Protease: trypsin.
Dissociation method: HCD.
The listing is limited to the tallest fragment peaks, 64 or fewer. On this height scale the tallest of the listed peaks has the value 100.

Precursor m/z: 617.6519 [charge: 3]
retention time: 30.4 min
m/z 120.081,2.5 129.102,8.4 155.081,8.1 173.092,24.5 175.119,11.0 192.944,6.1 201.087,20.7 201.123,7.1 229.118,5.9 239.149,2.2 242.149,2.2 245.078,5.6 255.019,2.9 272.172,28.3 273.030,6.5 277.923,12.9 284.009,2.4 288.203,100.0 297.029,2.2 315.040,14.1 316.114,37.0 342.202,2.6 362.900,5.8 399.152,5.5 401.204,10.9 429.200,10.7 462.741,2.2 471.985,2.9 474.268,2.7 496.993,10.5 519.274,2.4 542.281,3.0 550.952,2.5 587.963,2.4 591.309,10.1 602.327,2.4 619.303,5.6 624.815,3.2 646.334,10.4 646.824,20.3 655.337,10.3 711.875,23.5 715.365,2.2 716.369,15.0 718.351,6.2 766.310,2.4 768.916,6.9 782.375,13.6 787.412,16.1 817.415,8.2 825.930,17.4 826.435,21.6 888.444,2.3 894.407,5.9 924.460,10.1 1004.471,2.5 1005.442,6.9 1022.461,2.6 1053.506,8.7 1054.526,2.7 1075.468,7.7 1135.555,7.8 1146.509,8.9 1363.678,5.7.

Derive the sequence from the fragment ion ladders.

Precursor record: m/z 617.6519 | charge 3+ | neutral mass 1849.934 Da.

y-ion ladder, read starting at the C-terminus, from H2O plus a proton (19.018):
y1 175.119: +156.101 = R
y2 288.203: +113.084 = L/I
y(n) 474.268: +186.065 = a gap, perhaps W, or A + D, or E + G
y(n) 602.327: +128.059 = Q
y(n) 716.369: +114.042 = N
y(n) 787.412: +71.043 = A
y(n) 924.460: +137.048 = H
y(n) 1053.506: +129.046 = E
Gap between the last y ion and the whole peptide (MH+): 797.44 = residues not identified by this step

b-ion ladder, read starting at the N-terminus, from a single proton (1.007):
b2 201.087: +200.080 = a gap, perhaps A + E
b3 316.114: +115.027 = D
b4 429.200: +113.086 = L/I
b5 542.281: +113.081 = L/I

Joining the ladders at b 542.281 and y 1053.506: 256.16 = a gap, perhaps K + Q

Putting the steps together: [200.080]DLL[256.16]EHANQ[186.065]LR. This is not a full sequence. L = Leu or Ile.

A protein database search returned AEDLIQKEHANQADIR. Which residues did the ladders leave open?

- AE: calculated 200.080, observed 200.080
- QK: calculated 256.154, observed 256.16
- AD: calculated 186.064, observed 186.065
Total: 1849.928 Da calculated, 1849.934 Da from the precursor.

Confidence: 99%
Peak identities: 173.092 = a2, 175.119 = y1, 201.087 = b2, 201.123 = int. DL-CO, 229.118 = int. DL, 242.149 = int. IQ, 245.078 = int. ED, 288.203 = y2, 316.114 = b3, 342.202 = int. DLI, 401.204 = a4, 429.200 = b4, 462.741 = y8^2+, 474.268 = y4, 542.281 = b5, 591.309 = y10^2+, 602.327 = y5, 646.334 = y11-H2O^2+, 646.824 = y11-NH3^2+, 655.337 = y11^2+, 711.875 = y12^2+, 716.369 = y6, 782.375 = b14^2+, 787.412 = y7, 817.415 = y14-NH3^2+, 825.930 = y14^2+, 826.435 = y14^2+ isotope, 924.460 = y8, 1053.506 = y9